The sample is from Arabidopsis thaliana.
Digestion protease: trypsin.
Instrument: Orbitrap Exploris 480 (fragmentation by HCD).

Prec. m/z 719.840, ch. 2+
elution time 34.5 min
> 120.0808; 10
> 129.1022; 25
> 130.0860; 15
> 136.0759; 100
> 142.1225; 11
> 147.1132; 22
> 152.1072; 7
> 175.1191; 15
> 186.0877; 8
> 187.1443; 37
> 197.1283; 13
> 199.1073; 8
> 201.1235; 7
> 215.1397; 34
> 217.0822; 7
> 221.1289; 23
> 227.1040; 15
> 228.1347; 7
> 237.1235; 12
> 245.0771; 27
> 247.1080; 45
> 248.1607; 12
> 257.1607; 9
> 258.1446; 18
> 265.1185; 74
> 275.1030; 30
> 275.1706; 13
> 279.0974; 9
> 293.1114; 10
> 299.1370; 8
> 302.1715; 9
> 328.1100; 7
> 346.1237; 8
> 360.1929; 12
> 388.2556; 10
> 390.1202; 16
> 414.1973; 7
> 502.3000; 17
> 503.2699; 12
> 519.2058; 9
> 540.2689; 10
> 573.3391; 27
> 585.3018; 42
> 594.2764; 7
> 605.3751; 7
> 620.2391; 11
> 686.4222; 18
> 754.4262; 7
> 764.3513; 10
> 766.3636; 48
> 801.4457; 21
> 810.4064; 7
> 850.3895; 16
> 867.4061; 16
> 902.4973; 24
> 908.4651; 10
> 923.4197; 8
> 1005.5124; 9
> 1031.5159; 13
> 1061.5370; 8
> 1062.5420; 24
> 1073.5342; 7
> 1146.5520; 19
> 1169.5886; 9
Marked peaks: y1 = 147.11; y2 = 275.17; y3 = 388.26; y4 = 502.30; y5 = 573.34; y6 = 686.42; y7 = 801.45; y8 = 902.50; y10 = 1146.55; b2 = 293.11; y1-H2O = 129.10; y1-NH3 = 130.09; y2-H2O = 257.16; y2-NH3 = 258.14; b2-H2O = 275.10; a2 = 265.12; DET internal = 346.12; DLAN internal = 414.20; immonium Y = 136.08
Putative peptide: EYDETDLANIQK
Certainty: almost certain, 99%
Chemical formula: C61H95N15O25
Share of listed intensity explained: 42%
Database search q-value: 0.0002
Protein match: F9L1.21 protein (At1g15270, Q9XI42)
Protein positions: 21-32
Residues the ladder does not order: E1-Y2, D3-E4